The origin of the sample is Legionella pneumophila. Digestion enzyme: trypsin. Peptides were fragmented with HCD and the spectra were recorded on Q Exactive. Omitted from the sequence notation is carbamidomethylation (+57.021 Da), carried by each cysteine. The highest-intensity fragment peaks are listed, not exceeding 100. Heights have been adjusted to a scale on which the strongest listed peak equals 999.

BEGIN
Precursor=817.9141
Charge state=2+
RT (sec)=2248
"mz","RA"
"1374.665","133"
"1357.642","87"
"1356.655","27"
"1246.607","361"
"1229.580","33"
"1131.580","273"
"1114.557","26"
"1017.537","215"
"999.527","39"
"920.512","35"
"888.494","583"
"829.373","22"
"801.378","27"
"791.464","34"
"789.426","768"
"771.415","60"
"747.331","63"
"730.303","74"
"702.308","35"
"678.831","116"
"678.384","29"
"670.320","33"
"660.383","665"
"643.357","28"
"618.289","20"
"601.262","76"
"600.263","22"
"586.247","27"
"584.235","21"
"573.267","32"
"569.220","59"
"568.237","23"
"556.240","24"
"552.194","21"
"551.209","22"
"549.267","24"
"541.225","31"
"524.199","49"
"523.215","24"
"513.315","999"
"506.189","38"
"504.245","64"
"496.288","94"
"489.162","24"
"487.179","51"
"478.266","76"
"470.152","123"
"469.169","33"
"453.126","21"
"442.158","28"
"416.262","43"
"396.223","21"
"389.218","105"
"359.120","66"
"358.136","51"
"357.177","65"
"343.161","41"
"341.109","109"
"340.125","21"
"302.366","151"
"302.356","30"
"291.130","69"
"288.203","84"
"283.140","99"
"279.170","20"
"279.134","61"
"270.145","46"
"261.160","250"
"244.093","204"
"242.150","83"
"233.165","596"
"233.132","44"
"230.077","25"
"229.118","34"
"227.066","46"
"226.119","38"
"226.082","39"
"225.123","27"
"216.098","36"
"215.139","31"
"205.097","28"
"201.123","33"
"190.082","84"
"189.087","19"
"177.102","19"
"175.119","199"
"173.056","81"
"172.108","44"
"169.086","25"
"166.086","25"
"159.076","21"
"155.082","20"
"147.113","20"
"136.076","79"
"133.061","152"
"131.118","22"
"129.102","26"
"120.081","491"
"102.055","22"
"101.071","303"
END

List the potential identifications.
FLQDNEVEFPQIR, 99%

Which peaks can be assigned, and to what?
- 101.07: Imm-Q
- 102.06: Imm-E
- 120.08: Imm-F
- 175.12: y(1)
- 201.12: EV-CO internal
- 216.10: QD-CO internal
- 226.12: PQ internal
- 229.12: EV internal
- 230.08: DN internal
- 233.17: a(2)
- 242.15: LQ internal
- 244.09: QD internal
- 261.16: b(2)
- 288.20: y(2)
- 341.11: DNE-H2O internal
- 343.16: NEV internal
- 357.18: LQD internal
- 358.14: QDN internal
- 359.12: DNE internal
- 389.22: b(3)
- 416.26: y(3)
- 487.18: QDNE internal
- 496.29: y(4)-NH3
- 504.25: b(4)
- 513.32: y(4)
- 601.26: b(5)-NH3
- 618.29: b(5)
- 643.36: y(5)-NH3
- 660.38: y(5)
- 678.83: y(11)-H2O++
- 730.30: b(6)-NH3
- 747.33: b(6)
- 771.42: y(6)-H2O
- 789.43: y(6)
- 829.37: b(7)-NH3
- 888.49: y(7)
- 999.53: y(8)-H2O
- 1017.54: y(8)
- 1114.56: y(9)-NH3
- 1131.58: y(9)
- 1229.58: y(10)-NH3
- 1246.61: y(10)
- 1356.66: y(11)-H2O
- 1357.64: y(11)-NH3
- 1374.67: y(11)